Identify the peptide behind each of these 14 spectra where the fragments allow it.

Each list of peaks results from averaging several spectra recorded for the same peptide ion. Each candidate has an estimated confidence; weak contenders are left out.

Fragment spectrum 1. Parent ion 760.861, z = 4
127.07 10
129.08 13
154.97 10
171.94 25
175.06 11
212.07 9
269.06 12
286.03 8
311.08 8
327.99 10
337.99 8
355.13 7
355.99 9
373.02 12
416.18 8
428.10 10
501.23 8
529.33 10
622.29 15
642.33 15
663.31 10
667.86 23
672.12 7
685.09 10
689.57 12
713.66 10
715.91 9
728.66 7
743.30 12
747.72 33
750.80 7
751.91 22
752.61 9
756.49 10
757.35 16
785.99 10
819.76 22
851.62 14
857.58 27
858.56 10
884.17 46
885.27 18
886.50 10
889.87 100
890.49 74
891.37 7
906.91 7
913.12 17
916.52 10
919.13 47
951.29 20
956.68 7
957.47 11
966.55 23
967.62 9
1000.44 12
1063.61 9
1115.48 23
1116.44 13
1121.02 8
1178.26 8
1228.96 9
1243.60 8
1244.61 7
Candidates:
1. GNNSPNTDN(deam)GHTDNTASVKDDKDIILQR [95%]
Elemental formula: C122H198N40O51 | Intensity explained: 54% | Cleavages seen: 19 of 27
Annotation: 890.49 (b18-H2O²⁺ or y24³⁺), 919.13 (y25³⁺), 884.17 (y24-H2O³⁺), 747.72 (y20³⁺), 171.94 (b2), 966.55 (y17²⁺), 1115.48 (y9), 819.76 (y22³⁺), 757.35 (y6), 642.33 (y5), 622.29 (y10²⁺), 1116.44 (y9 iso1), 269.06 (b3-NH3), 1000.44 (y8), 373.02 (b4), 175.06 (y1), 785.99 (y21³⁺), 154.97 (b2-NH3), 663.31 (b13²⁺), 685.09 (b7), 529.33 (y4), 355.99 (b4-NH3), 1063.61 (y19²⁺), 1228.96 (y22²⁺), 286.03 (b3), 1121.02 (y20²⁺), 1243.60 (y10), 416.18 (y3), 355.13 (b4-H2O), 1244.61 (y10 iso1), 750.80 (y13²⁺), 672.12 (y11²⁺), 906.91 (y16-H2O²⁺)

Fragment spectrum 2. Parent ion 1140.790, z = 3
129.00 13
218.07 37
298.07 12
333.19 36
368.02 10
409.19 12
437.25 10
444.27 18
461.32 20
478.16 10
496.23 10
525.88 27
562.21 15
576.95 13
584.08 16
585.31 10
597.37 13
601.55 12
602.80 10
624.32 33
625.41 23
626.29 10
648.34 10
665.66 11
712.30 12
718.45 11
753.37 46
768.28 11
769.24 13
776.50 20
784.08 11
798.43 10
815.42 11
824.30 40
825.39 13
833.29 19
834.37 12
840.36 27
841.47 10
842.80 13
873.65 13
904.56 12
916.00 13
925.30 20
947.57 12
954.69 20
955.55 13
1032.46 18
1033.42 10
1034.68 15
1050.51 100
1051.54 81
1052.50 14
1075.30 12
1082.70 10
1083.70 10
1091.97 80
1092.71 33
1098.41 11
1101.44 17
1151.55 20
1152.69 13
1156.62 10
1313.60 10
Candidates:
1. IGEHM(ox)QQGGGSGSAGGSGSS(ph)SGGDQTPEAEYQDAK [25%]
2. IGEHM(ox)QQGGGSGSAGGSGS(ph)SSGGDQTPEAEYQDAK [20%]
3. IGEHM(ox)QQGGGSGSAGGSGSSS(ph)GGDQTPEAEYQDAK [15%]
4. IGEHM(ox)QQGGGSGSAGGS(ph)GSSSGGDQTPEAEYQDAK [15%]
5. other [25%]
Annotation for the first candidate: 1050.51 (y9), 1051.54 (y9 iso1), 753.37 (y6), 824.30 (y7), 218.07 (y2), 333.19 (y3), 624.32 (y5), 840.36 (b7), 525.88 (y9²⁺), 1151.55 (y10), 461.32 (y4), 925.30 (y17²⁺), 1032.46 (y9-H2O), 444.27 (y4-NH3), 1152.69 (y10 iso1), 825.39 (y7 iso1), 712.30 (b6), 409.19 (a4), 1098.41 (b11), 798.43 (y15²⁺), 841.47 (b7 iso1), 1313.60 (b14), 1156.62 (y25-H3PO4²⁺), 437.25 (b4)

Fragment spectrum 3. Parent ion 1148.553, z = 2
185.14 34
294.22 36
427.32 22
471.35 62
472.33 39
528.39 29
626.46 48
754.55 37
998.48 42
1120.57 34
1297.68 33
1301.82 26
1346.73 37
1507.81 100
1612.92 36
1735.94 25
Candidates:
1. GLVAGVEYPLLADHMSDYM(ox)AK [85%]
2. GLVAGVEYPLLADHM(ox)SDYMAK [5%]
Elemental formula: C102H158N24O32S2 | Intensity explained: 45% | Cleavages seen: 5 of 20
Annotation for the first candidate: 1507.81 (y13), 626.46 (b7), 998.48 (y8), 754.55 (y13²⁺), 1297.68 (y11), 528.39 (y4)

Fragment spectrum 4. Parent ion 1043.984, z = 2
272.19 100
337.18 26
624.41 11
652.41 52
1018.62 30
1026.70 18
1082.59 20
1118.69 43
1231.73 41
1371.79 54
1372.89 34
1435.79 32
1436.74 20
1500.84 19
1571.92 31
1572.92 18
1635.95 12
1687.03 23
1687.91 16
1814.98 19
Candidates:
1. HAQDAEGM(ox)LINGNFETAPR [90%]
Elemental formula: C87H135N27O31S | Intensity explained: 58% | Cleavages seen: 7 of 18
Annotation: 272.19 (y2), 652.41 (b6), 1118.69 (y10), 1231.73 (y11), 1435.79 (y13), 337.18 (b3), 1436.74 (y13 iso1), 1082.59 (b10), 1635.95 (y15), 624.41 (a6)

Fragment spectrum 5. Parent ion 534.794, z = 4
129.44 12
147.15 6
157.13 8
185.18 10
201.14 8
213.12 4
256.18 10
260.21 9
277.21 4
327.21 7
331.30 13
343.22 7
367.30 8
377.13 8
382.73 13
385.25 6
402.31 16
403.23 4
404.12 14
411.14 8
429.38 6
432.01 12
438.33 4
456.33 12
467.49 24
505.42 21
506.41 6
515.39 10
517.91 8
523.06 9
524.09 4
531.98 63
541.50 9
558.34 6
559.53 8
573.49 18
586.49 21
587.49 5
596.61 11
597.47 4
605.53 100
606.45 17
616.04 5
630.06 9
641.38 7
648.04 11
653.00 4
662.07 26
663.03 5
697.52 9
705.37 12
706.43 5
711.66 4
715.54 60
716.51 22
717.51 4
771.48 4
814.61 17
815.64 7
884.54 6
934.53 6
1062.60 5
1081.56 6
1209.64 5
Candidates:
1. KPAAHPPYAEM(ox)IVEAIAALK [99%]
Elemental formula: C98H158N24O27S | Intensity explained: 65% | Cleavages seen: 13 of 19
Annotation: 605.53 (b11²⁺), 531.98 (b10²⁺), 715.54 (y7), 662.07 (b12²⁺), 467.49 (b9²⁺), 716.51 (y7 iso1), 505.42 (b5), 586.49 (y6), 814.61 (y8), 402.31 (y4), 404.12 (b11³⁺), 331.30 (y3), 432.01 (b8²⁺), 596.61 (b11-H2O²⁺), 515.39 (y5), 541.50 (b15³⁺), 523.06 (b10-H2O²⁺), 260.21 (y2), 697.52 (y7-H2O), 815.64 (y8 iso1), 506.41 (b5 iso1), 147.15 (y1), 385.25 (y4-NH3), 587.49 (y6 iso1), 1209.64 (b11), 1062.60 (b10), 403.23 (y4 iso1), 711.66 (b13²⁺), 653.00 (b12-H2O²⁺)

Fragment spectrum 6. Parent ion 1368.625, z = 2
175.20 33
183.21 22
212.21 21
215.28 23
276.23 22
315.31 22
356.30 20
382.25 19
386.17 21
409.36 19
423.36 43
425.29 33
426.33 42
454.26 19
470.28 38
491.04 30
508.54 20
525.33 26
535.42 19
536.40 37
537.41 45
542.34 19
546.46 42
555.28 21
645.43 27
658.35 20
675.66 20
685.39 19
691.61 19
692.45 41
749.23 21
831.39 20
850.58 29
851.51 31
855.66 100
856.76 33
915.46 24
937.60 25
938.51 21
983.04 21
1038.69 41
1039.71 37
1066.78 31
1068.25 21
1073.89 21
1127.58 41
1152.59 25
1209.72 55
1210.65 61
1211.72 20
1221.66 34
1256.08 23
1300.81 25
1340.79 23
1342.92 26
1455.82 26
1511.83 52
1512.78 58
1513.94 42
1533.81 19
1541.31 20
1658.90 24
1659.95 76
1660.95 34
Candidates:
1. GTAVNVQ(deam)C(cam)M(ox)VFGN(deam)MGNTSGTGVLFTR [85%]
2. GTAVNVQ(deam)C(cam)M(ox)VFGNMGN(deam)TSGTGVLFTR [10%]
3. GTAVN(deam)VQC(cam)M(ox)VFGN(deam)MGNTSGTGVLFTR [5%]
Elemental formula: C114H182N32O40S3 | Intensity explained: 39% | Cleavages seen: 16 of 25
Annotation for the first candidate: 1659.95 (y16), 1512.78 (y15), 1209.72 (y12), 423.36 (y3), 1513.94 (y15 iso1), 426.33 (b5-NH3), 1038.69 (y10), 692.45 (y6), 536.40 (y4), 1660.95 (y16 iso1), 175.20 (y1), 425.29 (b5-H2O), 850.58 (y8), 525.33 (b6-NH3), 1455.82 (y14), 1152.59 (y11), 937.60 (y9), 1340.79 (y13), 276.23 (y2), 212.21 (b3-H2O), 831.39 (b8), 542.34 (b6)

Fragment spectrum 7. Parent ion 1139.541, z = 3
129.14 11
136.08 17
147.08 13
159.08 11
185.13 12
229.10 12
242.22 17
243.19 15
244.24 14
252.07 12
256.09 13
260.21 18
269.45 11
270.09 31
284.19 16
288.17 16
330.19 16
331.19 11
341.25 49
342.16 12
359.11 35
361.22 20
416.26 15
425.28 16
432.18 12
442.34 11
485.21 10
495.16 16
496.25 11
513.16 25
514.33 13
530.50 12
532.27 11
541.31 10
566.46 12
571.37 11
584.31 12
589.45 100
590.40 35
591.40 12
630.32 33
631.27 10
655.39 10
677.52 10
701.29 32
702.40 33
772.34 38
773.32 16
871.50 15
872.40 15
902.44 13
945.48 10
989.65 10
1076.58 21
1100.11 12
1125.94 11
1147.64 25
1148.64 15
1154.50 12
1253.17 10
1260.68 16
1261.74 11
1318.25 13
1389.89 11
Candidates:
1. GSTAGDVAAVVDEEAC(cam)MYAMQLASSSILPMTLK [90%]
Elemental formula: C144H238N36O51S4 | Intensity explained: 34% | Cleavages seen: 10 of 32 | Protein's organism: Zea mays
Annotation: 589.45 (y5), 590.40 (y5 iso1), 702.40 (y6), 1147.64 (y11), 1076.58 (y10), 361.22 (y3), 260.21 (y2), 136.08 (imm Y), 242.22 (y2-H2O), 1260.68 (y12), 1148.64 (y11 iso1), 147.08 (y1), 902.44 (y8), 1154.50 (b13-H2O), 129.14 (y1-H2O), 1261.74 (y12 iso1), 989.65 (y9)

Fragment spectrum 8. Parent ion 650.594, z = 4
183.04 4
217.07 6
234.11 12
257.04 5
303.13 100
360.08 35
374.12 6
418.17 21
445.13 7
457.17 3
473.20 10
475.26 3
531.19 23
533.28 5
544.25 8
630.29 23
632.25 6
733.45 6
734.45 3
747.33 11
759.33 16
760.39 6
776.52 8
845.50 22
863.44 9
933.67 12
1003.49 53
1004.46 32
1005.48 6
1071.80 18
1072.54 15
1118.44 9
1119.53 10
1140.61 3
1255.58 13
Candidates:
1. FIPVYLAQGILQ(deam)HDPFEVLDQR [45%]
2. FIPVYLAQ(deam)GILQHDPFEVLDQR [40%]
Annotation for the first candidate: 303.13 (y2), 1003.49 (y8), 1004.46 (y8 iso1), 531.19 (y4), 630.29 (y5), 418.17 (y3), 1071.80 (y18²⁺), 759.33 (y6), 1255.58 (y10), 933.67 (y16²⁺), 1118.44 (y9), 760.39 (y6 iso1), 733.45 (b6), 457.17 (b4), 734.45 (b6 iso1)

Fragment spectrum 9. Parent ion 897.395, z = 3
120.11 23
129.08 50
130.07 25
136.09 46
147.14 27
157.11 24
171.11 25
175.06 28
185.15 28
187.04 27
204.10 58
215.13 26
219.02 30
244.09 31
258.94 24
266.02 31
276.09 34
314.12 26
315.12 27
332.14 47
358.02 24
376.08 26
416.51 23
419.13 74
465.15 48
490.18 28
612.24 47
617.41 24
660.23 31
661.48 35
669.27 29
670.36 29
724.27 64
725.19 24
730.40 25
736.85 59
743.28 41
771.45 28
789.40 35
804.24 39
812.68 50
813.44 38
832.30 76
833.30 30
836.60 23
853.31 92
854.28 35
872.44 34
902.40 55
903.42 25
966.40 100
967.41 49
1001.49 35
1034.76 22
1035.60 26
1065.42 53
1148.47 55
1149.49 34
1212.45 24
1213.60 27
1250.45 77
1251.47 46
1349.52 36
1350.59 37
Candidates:
1. HQQAFGYSSEDVQ(deam)M(ox)VIESM(ox)ASQGK [98%]
Elemental formula: C112H172N30O43S2 | Intensity explained: 56% | Cleavages seen: 17 of 23 | Protein's organism: Zea mays
Annotation: 966.40 (y9), 853.31 (y8), 1250.45 (b11), 832.30 (b7), 419.13 (y4), 724.27 (y7), 204.10 (y2), 1065.42 (y10), 129.08 (y1-H2O), 967.41 (y9 iso1), 465.15 (b4), 332.14 (y3), 612.24 (b5), 1251.47 (b11 iso1), 136.09 (imm Y), 1350.59 (b12 iso1), 1349.52 (b12), 854.28 (y8 iso1), 266.02 (b2), 833.30 (b7 iso1), 669.27 (b6), 490.18 (y5), 147.14 (y1), 187.04 (y2-NH3), 315.12 (y3-NH3), 314.12 (y3-H2O), 376.08 (b3-H2O), 1212.45 (y11), 725.19 (y7 iso1), 416.51 (b7²⁺), 120.11 (imm F)

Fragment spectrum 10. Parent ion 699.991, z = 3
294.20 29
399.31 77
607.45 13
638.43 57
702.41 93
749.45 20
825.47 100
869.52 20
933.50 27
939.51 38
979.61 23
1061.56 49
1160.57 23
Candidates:
1. IQNHNM(ox)ALVETEGSYTM(ox)K [90%]
Elemental formula: C87H140N24O32S2 | Intensity explained: 54% | Cleavages seen: 6 of 17
Annotation: 825.47 (b7), 702.41 (y6), 1061.56 (y9), 294.20 (y2), 1160.57 (y10), 607.45 (b5)

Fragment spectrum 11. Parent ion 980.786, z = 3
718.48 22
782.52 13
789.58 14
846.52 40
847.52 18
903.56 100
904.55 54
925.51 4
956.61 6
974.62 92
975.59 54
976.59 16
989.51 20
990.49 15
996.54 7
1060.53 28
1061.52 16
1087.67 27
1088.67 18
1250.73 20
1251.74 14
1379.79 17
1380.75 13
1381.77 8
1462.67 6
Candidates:
1. HSPM(ox)YDELASNSNVEYIAGGATQNSIR [90%]
Elemental formula: C123H190N36O46S | Intensity explained: 92% | Cleavages seen: 11 of 26
Annotation: 903.56 (y9), 974.62 (y10), 975.59 (y10 iso1), 904.55 (y9 iso1), 846.52 (y8), 1060.53 (b9), 1087.67 (y11), 718.48 (y6), 989.51 (b8), 1250.73 (y12), 847.52 (y8 iso1), 1088.67 (y11 iso1), 1379.79 (y13), 1061.52 (b9 iso1), 990.49 (b8 iso1), 1251.74 (y12 iso1), 789.58 (y7), 1380.75 (y13 iso1), 1462.67 (b13), 956.61 (y10-H2O)

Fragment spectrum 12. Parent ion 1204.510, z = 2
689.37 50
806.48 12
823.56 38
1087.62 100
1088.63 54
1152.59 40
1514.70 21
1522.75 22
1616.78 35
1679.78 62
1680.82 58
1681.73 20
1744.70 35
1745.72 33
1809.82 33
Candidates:
1. IGEVHEGTATM(ox)DWM(ox)EQEQER [45%]
2. IGEVHEGTATM(ox)DW(ox)MEQEQER [5%]
3. IGEVHEGTATMDW(ox)M(ox)EQEQER [5%]
4. other [45%]
Annotation for the first candidate: 689.37 (y5), 823.56 (b8), 1514.70 (y11), 806.48 (b8-NH3)

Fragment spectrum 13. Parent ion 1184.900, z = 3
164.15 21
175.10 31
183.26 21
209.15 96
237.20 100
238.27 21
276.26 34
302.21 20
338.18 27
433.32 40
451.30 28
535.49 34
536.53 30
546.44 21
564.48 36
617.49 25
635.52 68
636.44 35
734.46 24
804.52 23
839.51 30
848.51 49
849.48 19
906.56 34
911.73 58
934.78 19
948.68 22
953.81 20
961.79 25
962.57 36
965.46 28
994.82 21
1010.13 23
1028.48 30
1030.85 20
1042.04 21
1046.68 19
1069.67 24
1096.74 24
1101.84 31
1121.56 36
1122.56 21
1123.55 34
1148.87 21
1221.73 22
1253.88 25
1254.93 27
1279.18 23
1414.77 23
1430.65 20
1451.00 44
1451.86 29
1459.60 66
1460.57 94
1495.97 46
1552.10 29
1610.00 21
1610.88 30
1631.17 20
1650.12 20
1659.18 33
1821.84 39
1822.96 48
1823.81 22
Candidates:
1. HVTILAPLNSPNTDGVTPDSSTN(deam)VC(cam)INHC(cam)YVR [60%]
2. HVTILAPLNSPNTDGVTPDSSTNVC(cam)IN(deam)HC(cam)YVR [15%]
3. HVTILAPLNSPN(deam)TDGVTPDSSTNVC(cam)INHC(cam)YVR [15%]
Annotation for the first candidate: 237.20 (b2), 209.15 (a2), 635.52 (b6), 1459.60 (y26²⁺), 848.51 (y6), 433.32 (b4-H2O), 1121.56 (y8), 564.48 (b5), 962.57 (y16²⁺), 636.44 (b6 iso1), 1659.18 (y30²⁺), 175.10 (y1), 1610.88 (y13), 1552.10 (y28²⁺), 451.30 (b4), 338.18 (b3), 617.49 (b6-H2O), 734.46 (y5), 1148.87 (y20²⁺), 1122.56 (y8 iso1), 546.44 (b5-H2O), 1650.12 (y30-H2O²⁺), 1046.68 (b10), 849.48 (y6 iso1)

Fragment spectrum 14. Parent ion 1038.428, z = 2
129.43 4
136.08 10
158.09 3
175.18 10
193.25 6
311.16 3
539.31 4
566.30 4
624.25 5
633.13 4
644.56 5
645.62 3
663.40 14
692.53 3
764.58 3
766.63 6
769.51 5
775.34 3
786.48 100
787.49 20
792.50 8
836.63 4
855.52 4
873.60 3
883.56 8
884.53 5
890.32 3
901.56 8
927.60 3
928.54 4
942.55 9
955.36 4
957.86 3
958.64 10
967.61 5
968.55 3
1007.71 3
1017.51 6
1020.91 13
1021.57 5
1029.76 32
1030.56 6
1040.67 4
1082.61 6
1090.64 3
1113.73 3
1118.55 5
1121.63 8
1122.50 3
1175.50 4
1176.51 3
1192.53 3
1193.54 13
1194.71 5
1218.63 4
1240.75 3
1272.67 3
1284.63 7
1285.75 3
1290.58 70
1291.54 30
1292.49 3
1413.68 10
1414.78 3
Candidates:
1. GYGGGRDEYYGN(deam)GGGGYGYR [90%]
Elemental formula: C90H118N26O32 | Intensity explained: 73% | Cleavages seen: 8 of 19
Annotation: 786.48 (y8), 1290.58 (b12), 1029.76 (precursor-H2O²⁺), 1291.54 (b12 iso1), 787.49 (y8 iso1), 663.40 (b7), 958.64 (y10), 1413.68 (y13), 175.18 (y1), 136.08 (imm Y), 942.55 (b19-H2O²⁺), 792.50 (b8), 883.56 (y9-H2O), 1121.63 (y11), 901.56 (y9), 1284.63 (y12), 193.25 (a2), 769.51 (y8-NH3), 1118.55 (b10), 955.36 (b9), 1175.50 (b11), 928.54 (y18²⁺), 1090.64 (a10), 1285.75 (y12 iso1), 927.60 (a9), 1272.67 (b12-H2O), 1414.78 (y13 iso1), 764.58 (a8), 1176.51 (b11 iso1), 1122.50 (y11 iso1), 775.34 (b8-NH3)

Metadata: Sample from Zea mays. Fragment ions were generated by HCD. Fragment m/z values are accurate only to about 0.5.